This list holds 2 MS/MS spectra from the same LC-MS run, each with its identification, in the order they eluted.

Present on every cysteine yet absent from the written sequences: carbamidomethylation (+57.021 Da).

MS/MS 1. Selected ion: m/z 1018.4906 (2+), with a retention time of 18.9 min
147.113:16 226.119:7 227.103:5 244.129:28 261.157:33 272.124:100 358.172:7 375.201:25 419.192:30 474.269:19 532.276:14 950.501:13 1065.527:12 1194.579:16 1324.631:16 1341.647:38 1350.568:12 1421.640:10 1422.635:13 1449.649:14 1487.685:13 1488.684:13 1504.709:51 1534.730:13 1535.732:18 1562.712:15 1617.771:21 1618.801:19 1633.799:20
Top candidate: DGVFLYFEDNAGVIVNNK, carrying a sodium ion in place of a proton (+21.982 Da) at an undetermined site
ID confidence: 0.90
Observed mass: 2034.967 Da
Peaks accounted for: 272.124 b3, 1504.709 y13, 1341.647 y12, 261.157 y2, 419.192 b4, 244.129 a3, 375.201 y3, 1617.771 y14, 474.269 y4, 1535.732 a14 isotope, 1324.631 y12-NH3, 1194.579 y11, 147.113 y1, 1562.712 b14, 532.276 b5, 1449.649 b13, 1488.684 y13-NH3 isotope, 1422.635 a13 isotope, 1487.685 y13-NH3, 1534.730 a14, 1065.527 y10, 1350.568 b12, 1421.640 a13, 358.172 y3-NH3

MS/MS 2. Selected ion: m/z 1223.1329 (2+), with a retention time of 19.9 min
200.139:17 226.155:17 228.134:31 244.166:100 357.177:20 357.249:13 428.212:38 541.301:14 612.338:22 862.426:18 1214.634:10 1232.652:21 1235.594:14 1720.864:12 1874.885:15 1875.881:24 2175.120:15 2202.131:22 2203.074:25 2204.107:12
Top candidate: NLEALALDLMEPEQAVDLTLPK + a sodium ion in place of a proton (+21.982 Da) (site open)
ID confidence: 0.90
Observed mass: 2444.251 Da
Peaks accounted for: 244.166 y2, 428.212 b4, 228.134 b2, 1875.881 b17 isotope, 2202.131 b20, 612.338 b6, 357.177 b3, 862.426 b8, 226.155 y2-H2O, 200.139 a2, 1874.885 b17, 541.301 b5, 1235.594 b11, 357.249 y3, 1720.864 y15, 1214.634 prec-NH3++

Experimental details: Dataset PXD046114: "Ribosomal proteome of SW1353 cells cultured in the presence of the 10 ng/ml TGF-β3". Sampled organism(s): Homo sapiens. Recorded for this sample: strain: SW1353; material: isolated ribosomes (cytoplasmic fraction); treatment: control (medium refresh); time: 3 days; medium: DMEM high glucose with 10% fetal calf serum; extract: sucrose cushion ribosome pellet. Digest: trypsin. Spectra from Q Exactive HF.